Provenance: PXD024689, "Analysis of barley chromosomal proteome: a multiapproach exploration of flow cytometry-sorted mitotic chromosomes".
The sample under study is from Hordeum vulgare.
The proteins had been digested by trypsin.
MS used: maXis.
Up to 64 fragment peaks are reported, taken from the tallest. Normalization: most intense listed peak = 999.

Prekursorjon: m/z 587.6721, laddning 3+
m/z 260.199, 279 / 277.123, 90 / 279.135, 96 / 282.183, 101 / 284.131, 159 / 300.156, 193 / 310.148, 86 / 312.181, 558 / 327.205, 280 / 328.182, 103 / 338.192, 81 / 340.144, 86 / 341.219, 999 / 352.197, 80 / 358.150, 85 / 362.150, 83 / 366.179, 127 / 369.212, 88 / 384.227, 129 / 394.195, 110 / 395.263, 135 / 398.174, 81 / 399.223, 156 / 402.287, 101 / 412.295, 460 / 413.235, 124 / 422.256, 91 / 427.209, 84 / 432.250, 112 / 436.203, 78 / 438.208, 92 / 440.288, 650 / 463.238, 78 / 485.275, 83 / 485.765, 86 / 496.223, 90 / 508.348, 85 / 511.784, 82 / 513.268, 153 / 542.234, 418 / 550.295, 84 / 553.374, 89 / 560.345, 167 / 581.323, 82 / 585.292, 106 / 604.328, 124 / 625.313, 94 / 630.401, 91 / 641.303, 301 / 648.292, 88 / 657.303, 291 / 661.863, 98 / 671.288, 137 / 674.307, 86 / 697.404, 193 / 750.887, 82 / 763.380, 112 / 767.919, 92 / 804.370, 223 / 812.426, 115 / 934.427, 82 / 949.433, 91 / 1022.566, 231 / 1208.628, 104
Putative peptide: IINVIGEPIDHKGDIK, near certain, 99%
Mods: none
Formula: C79H133N21O24
Calculated monoisotopic mass: 1759.9832 Da
Bond coverage: 10 of 15
Order not fixed by the main ion series: G6-E7, P8-I9, G13-D14, I15-K16
Marked peaks:
260.199 y2 +IK
432.250 y4 +GD
560.345 y5 +K
697.404 y6 +H
812.426 y7 +D
1022.566 y9 +PI
511.784 y9^2+
1208.628 y11 +GE
767.919 y14^2+ +NVI
341.219 b3 +IIN
440.288 b4 +V
553.374 b5 +I
412.295 a4
300.156 internal IGE
327.205 internal INV
366.179 internal IDH
384.227 internal NVIG
399.223 internal VIGE
438.208 internal DHKG